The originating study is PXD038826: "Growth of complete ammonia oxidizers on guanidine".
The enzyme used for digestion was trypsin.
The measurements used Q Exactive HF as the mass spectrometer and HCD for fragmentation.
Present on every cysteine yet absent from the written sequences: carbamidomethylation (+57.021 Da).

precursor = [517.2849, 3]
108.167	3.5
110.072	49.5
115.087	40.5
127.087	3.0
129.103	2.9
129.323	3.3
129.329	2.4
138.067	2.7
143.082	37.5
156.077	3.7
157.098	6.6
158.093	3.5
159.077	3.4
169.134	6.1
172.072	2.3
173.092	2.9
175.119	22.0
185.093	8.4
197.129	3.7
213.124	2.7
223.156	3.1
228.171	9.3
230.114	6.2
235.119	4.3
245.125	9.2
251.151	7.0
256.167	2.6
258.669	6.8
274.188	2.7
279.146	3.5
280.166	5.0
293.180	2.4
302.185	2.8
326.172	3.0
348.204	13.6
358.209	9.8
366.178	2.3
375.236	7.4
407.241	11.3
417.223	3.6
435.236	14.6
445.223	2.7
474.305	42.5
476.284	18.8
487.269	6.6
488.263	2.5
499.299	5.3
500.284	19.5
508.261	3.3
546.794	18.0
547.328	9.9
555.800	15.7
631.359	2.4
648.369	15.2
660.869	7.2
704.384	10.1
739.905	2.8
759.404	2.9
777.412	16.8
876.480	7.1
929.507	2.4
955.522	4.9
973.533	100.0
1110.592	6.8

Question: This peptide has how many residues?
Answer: Length: 15 residues.

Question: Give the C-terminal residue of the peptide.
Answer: Residue: arginine (R).

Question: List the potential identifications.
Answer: {"AASPLHPVETATTVR": 0.99}

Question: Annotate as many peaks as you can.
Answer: 973.533 y(9); 110.072 imm. H; 115.087 a(2); 143.082 b(2); 175.119 y(1); 476.284 y(4); 546.794 y(10)-H2O 2+; 777.412 y(7); 555.800 y(10) 2+; 648.369 y(6); 435.236 internal-SPLH; 348.204 internal-PLH; 704.384 y(13) 2+; 358.209 y(3)-NH3; 185.093 internal-SP; 375.236 y(3); 660.869 y(12) 2+; 876.480 y(8); 251.151 internal-LH; 1110.592 y(10); 487.269 y(9) 2+; 157.098 internal-SP-CO; 230.114 b(3); 169.134 internal-PV-CO; 955.522 y(9)-H2O; 235.119 internal-HP; 197.129 internal-PV; 158.093 y(1)-NH3; 159.077 internal-AS; 223.156 internal-LH-CO; 326.172 internal-PVE; 759.404 y(7)-H2O; 173.092 internal-TA; 739.905 y(14) 2+; 274.188 y(2)

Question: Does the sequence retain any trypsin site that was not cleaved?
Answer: Zero missed sites.

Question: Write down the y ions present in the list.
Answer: y1, y2, y3, y4, y6, y7, y8, y9, y10, y12, y13 and y14.

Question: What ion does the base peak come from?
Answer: The ion y(9) gives the peak at m/z 973.533; it corresponds to the last 9 residues (PVETATTVR), charge 1+.

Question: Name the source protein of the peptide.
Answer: YCII-related domain-containing protein (NITINOP_1533, A0A0S4KPZ8), residues 44 to 58.